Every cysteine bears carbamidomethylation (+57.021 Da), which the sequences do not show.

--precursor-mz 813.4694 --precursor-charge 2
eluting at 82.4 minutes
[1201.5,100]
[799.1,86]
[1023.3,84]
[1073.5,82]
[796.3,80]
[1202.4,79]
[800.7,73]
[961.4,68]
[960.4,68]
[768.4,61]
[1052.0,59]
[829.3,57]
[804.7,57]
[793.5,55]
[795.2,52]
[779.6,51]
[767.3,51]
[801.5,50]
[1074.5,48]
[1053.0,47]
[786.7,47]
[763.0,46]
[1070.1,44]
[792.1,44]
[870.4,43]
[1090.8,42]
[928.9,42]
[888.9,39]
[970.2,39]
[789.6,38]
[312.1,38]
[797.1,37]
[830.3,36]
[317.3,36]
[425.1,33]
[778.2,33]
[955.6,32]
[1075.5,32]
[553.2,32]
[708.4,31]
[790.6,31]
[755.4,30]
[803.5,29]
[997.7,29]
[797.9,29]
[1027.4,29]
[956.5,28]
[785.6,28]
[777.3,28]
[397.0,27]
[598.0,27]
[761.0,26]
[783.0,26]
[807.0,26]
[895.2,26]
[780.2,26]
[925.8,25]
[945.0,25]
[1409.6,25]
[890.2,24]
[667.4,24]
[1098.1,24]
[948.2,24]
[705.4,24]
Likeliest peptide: TPLIQLMNDALVVAK [99%]
Formula: C73H128N18O21S | Cleavages seen: 7 of 14 | Measured neutral mass: 1624.924 Da | Residues the ladder does not order: P2-L3, N8-V12, V13-K15
Fragment assignments: b3 (312.1), y3 (317.3), a4 (397.0), b4 (425.1), b5 (553.2), y13-H2O 2+ (705.4), y14 2+ (763.0), b7-NH3 (780.2), parent-H2O 2+ (804.7), y8 (829.3), y8 isotope (830.3), y9 (960.4), y10 (1073.5), y10 isotope (1074.5), y11 (1201.5), y11 isotope (1202.4), y13-H2O (1409.6)

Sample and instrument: Untargeted LC-MS runs of samples labelled Opuntia (prickly pear cactus), in two groups coded E and EndoR that were acquired on different occasions. The enzyme used for digestion was trypsin. Fragmentation used: CID. Low-resolution MS/MS; allow 0.5 m/z on fragment masses.